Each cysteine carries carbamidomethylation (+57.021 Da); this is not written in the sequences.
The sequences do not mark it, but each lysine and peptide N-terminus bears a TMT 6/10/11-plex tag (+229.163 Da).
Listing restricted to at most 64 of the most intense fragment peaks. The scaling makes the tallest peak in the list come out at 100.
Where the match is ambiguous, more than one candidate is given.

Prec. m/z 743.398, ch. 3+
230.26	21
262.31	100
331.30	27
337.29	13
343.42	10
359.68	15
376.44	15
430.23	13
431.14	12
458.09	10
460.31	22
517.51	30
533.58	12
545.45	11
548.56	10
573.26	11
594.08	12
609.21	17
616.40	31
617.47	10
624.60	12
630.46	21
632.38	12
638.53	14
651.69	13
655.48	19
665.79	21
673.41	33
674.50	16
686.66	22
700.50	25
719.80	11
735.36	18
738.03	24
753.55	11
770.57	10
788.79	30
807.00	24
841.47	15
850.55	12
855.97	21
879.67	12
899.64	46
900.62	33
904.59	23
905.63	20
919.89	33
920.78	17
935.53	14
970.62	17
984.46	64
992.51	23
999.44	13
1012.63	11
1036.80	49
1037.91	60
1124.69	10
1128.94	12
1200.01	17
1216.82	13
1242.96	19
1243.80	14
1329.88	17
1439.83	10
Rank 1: no peptide assigned

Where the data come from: Sample organism: Mus musculus. Sample details: strain: Diversity Outbred; material: heart; mixed in run: 10 mice of ages 6, 12 and 18 months, both sexes. Cleaved with trypsin. Run on Orbitrap Fusion, fragmented with CID. Fragment masses are of low resolution, good to about 0.5 m/z.